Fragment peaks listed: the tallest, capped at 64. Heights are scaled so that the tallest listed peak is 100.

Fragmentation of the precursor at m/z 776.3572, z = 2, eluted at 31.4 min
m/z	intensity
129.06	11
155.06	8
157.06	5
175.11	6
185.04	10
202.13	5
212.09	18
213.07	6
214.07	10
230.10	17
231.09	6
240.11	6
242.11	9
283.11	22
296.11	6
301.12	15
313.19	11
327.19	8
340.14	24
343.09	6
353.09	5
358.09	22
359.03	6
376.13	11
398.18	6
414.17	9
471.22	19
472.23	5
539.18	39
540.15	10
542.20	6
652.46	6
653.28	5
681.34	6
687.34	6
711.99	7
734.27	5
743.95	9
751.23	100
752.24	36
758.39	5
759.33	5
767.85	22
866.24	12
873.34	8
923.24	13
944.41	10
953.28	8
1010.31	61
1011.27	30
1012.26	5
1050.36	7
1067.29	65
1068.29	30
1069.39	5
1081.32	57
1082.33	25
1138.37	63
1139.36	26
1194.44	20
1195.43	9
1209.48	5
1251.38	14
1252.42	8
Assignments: 175.11 [y1 +R], 376.13 [y3 +SN], 539.18 [y4 +Y], 751.23 [y6 +PD], 866.24 [y7 +D], 953.28 [y8 +S], 1010.31 [y9 +G], 1081.32 [y10 +A], 1194.44 [y11 +L], 129.06 [b1 +[+57.0215]-A], 230.10 [b2 +T], 358.09 [b3 +Q], 471.22 [b4 +L], 542.20 [b5 +A], 157.06 [y1-H2O], 734.27 [y6-NH3], 212.09 [b2-H2O], 340.14 [b3-H2O], 202.13 [a2], 472.23 [b4 M+1], 540.15 [y4 M+1], 752.24 [y6 M+1], 1011.27 [y9 M+1], 1082.33 [y10 M+1], 1195.43 [y11 M+1]
Assignment: [+57.0215]-ATQLAGSDPDYSNR
Est. probability: 85%
Modified residues: carbamidomethylation on the N-terminus; Monoisotopic mass: 1550.6961 Da; Error: +2.4 ppm; Matched intensity: 54%; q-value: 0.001; Measured neutral mass: 1550.700 Da; Order taken from the database: P9-D10, S12-N13

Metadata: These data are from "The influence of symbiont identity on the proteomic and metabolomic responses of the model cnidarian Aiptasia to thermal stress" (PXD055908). This sample is of Exaiptasia diaphana origin. Recorded for this sample: material: host tissue fraction (symbionts removed). Protein cleavage by trypsin. Fragment spectra were generated by HCD and measured on Orbitrap Fusion Lumos. The fragment scans are low resolution (about ±0.5 m/z).